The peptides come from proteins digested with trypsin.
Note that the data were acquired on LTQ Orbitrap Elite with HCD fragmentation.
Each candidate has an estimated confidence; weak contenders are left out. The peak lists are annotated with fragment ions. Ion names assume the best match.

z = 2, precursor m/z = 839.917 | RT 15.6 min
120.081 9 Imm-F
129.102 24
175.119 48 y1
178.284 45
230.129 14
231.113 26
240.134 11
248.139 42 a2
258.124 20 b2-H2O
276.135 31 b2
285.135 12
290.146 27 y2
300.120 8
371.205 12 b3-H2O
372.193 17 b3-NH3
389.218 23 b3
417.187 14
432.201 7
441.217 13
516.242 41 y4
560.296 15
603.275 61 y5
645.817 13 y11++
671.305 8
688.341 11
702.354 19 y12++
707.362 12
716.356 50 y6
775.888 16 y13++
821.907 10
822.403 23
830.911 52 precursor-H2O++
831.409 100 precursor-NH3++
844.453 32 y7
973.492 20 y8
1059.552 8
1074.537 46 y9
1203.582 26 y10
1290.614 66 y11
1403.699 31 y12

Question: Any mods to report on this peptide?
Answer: The answer is no.

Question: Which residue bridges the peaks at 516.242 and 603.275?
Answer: Here the gap is 87.033, a match for serine (S) with its residue mass of 87.032.

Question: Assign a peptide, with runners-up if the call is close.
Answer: QFLSETEKLSPEDR [confident]

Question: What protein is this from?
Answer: Ubiquitin carboxyl-terminal hydrolase isozyme L1 (Uchl1, Q9R0P9), residues 116 to 129.

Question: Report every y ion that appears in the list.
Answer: y1, y2, y4, y5, y6, y7, y8, y9, y10, y11, y12 and y13.

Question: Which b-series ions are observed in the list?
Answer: b2 and b3.